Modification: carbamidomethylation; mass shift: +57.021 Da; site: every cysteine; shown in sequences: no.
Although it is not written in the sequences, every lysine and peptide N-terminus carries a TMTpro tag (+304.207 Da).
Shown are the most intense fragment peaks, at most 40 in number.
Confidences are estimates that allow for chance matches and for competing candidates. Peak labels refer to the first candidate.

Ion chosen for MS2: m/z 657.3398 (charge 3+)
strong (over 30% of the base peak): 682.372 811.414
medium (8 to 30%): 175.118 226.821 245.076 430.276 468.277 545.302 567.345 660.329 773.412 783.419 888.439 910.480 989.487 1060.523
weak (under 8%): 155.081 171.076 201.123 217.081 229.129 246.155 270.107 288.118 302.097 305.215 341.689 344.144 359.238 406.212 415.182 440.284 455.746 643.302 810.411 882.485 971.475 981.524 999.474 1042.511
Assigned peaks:
175.118 → y1+ +R
246.155 → y2+ +A
359.238 → y3+ +L
430.276 → y4+ +A
545.302 → y5+ +D
660.329 → y6+ +D
773.412 → y7+ +L
888.439 → y8+ +D
989.487 → y9+ +T
1060.523 → y10+ +A
468.277 → b1+ +Y
567.345 → b2+ +V
682.372 → b3+ +D
811.414 → b4+ +E
910.480 → b5+ +V
981.524 → b6+ +A
229.129 → y2-NH3+
643.302 → y6-NH3+
971.475 → y9-H2O+
1042.511 → y10-H2O+
440.284 → a1+
783.419 → a4+
882.485 → a5+
217.081 → int(TD)
245.076 → int(DE)
270.107 → int(ATD-H2O)
288.118 → int(ATD)
302.097 → int(DDA)
344.144 → int(VDE)
415.182 → int(DEVA)
305.215 → whole tag
Proposed sequence: YVDEVATDLDDALAR, 0.99
Modifications: only the fixed ones
Theoretical neutral mass: 1968.9965 Da
Precursor error: +0.5 ppm
Matched intensity: 93%
Backbone bonds with an ion: 14 of 14
Protein: Urocanate hydratase (hutU, Q6MJM2)
Protein positions: 208-222
Species: Bdellovibrio bacteriovorus
Measured neutral mass: 1968.998 Da

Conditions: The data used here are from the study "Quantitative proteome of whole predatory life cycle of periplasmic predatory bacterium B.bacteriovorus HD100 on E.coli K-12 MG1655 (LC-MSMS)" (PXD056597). The origin of the sample is Bdellovibrio bacteriovorus HD100. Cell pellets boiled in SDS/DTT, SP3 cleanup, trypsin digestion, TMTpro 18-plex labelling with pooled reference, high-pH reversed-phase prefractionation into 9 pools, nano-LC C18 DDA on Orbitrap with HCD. Cleaved with trypsin. Analysis was carried out on Orbitrap Fusion Lumos.